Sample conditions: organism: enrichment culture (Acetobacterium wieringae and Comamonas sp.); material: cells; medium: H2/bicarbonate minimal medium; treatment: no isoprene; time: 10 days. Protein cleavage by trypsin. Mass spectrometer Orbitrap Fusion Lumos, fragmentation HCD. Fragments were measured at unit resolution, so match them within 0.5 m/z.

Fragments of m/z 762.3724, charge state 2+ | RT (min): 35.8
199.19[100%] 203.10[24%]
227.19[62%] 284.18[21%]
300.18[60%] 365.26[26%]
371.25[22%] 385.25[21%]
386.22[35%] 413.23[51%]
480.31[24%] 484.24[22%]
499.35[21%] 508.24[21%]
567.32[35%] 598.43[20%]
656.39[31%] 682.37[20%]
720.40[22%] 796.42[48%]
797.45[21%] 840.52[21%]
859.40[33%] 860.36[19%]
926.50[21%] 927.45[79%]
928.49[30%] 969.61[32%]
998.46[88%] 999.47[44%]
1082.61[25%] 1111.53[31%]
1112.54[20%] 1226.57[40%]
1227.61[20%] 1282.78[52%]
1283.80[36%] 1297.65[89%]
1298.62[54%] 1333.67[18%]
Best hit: ILADLAMNDSN(+0.98)AFK
Match confidence: 98%
Modifications: deamidation on N11
Chemical formula: C66H106N16O23S
Monoisotopic mass: 1522.7337 Da
Precursor mass error: -2.3 ppm
Matched intensity: 63%
Backbone bonds with an ion: 10 of 13
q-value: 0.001
Peak annotations:
199.19	a2
227.19	b2
365.26	y3
385.25	a4
413.23	b4
480.31	y4
508.24	b5-H2O
567.32	y5
682.37	y6
796.42	y7
797.45	y7 isotope
927.45	y8
928.49	y8 isotope
998.46	y9
999.47	y9 isotope
1111.53	y10
1112.54	y10 isotope
1226.57	y11
1227.61	y11 isotope
1297.65	y12
1298.62	y12 isotope